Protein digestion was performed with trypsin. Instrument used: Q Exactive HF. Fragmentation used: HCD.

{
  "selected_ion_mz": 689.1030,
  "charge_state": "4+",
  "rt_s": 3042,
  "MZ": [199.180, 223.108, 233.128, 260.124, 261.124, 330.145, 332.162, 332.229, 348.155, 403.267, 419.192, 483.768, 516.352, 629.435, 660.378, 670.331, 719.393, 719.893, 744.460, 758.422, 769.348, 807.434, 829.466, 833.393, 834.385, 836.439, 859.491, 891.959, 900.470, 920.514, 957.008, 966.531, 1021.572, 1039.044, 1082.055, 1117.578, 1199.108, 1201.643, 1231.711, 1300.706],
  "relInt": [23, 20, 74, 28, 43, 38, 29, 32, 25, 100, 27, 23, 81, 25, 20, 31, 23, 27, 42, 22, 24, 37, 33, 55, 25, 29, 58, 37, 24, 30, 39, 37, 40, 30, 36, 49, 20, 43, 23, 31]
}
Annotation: nothing assigned
Best candidate: unidentified
Measured neutral mass: 2752.383 Da